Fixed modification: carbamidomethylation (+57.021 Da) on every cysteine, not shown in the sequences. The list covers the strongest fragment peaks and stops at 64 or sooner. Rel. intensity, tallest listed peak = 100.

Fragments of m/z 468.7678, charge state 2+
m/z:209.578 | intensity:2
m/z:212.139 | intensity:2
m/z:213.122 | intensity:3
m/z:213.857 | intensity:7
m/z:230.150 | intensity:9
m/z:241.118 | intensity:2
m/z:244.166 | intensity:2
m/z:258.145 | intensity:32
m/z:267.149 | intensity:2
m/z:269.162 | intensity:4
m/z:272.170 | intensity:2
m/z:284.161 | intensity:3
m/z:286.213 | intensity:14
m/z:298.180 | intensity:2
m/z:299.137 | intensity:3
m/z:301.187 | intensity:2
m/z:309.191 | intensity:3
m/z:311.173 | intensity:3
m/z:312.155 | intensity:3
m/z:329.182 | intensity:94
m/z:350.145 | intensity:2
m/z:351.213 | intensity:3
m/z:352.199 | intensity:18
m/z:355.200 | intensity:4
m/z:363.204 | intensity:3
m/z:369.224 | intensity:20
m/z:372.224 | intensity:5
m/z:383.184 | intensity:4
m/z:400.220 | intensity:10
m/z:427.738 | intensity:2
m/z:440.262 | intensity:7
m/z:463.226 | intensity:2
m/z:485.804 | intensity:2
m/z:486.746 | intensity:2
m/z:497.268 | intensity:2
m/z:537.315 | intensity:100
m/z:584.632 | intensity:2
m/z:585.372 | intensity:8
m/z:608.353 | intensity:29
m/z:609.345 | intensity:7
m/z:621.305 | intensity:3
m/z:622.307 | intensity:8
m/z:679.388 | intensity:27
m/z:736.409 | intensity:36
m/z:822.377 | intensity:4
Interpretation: K(lac)GAAPAPPR
Assignment confidence: 75%
Precursor neutral mass: 935.521 Da
Fragment annotation:
m/z:209.578 | intensity:2 | label:unknown
m/z:212.139 | intensity:2 | label:unknown
m/z:213.122 | intensity:3 | label:unknown
m/z:213.857 | intensity:7 | label:unknown
m/z:230.150 | intensity:9 | label:a2
m/z:241.118 | intensity:2 | label:b2-NH3
m/z:244.166 | intensity:2 | label:unknown
m/z:258.145 | intensity:32 | label:b2
m/z:267.149 | intensity:2 | label:unknown
m/z:269.162 | intensity:4 | label:y5++
m/z:272.170 | intensity:2 | label:y2
m/z:284.161 | intensity:3 | label:unknown
m/z:286.213 | intensity:14 | label:unknown
m/z:298.180 | intensity:2 | label:unknown
m/z:299.137 | intensity:3 | label:unknown
m/z:301.187 | intensity:2 | label:a3
m/z:309.191 | intensity:3 | label:unknown
m/z:311.173 | intensity:3 | label:b3-H2O
m/z:312.155 | intensity:3 | label:b3-NH3
m/z:329.182 | intensity:94 | label:b3
m/z:350.145 | intensity:2 | label:unknown
m/z:351.213 | intensity:3 | label:y3-H2O
m/z:352.199 | intensity:18 | label:y3-NH3
m/z:355.200 | intensity:4 | label:unknown
m/z:363.204 | intensity:3 | label:int(PAPP)
m/z:369.224 | intensity:20 | label:y3
m/z:372.224 | intensity:5 | label:a4
m/z:383.184 | intensity:4 | label:unknown
m/z:400.220 | intensity:10 | label:b4
m/z:427.738 | intensity:2 | label:unknown
m/z:440.262 | intensity:7 | label:y4
m/z:463.226 | intensity:2 | label:unknown
m/z:485.804 | intensity:2 | label:unknown
m/z:486.746 | intensity:2 | label:unknown
m/z:497.268 | intensity:2 | label:b5
m/z:537.315 | intensity:100 | label:y5
m/z:584.632 | intensity:2 | label:unknown
m/z:585.372 | intensity:8 | label:unknown
m/z:608.353 | intensity:29 | label:y6
m/z:609.345 | intensity:7 | label:unknown
m/z:621.305 | intensity:3 | label:unknown
m/z:622.307 | intensity:8 | label:unknown
m/z:679.388 | intensity:27 | label:y7
m/z:736.409 | intensity:36 | label:y8
m/z:822.377 | intensity:4 | label:unknown

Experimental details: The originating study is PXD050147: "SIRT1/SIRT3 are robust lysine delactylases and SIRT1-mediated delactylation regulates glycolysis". Sample source (organism): Homo sapiens. Sample conditions: strain: HepG2; material: cells; health: hepatoblastoma; genotype: SIRT1 knockout; extract: lysine lactylation peptide enrichment (pan anti-Kla). Proteolysis was carried out with trypsin. Peptides were fragmented with HCD and the spectra were recorded on Q Exactive HF.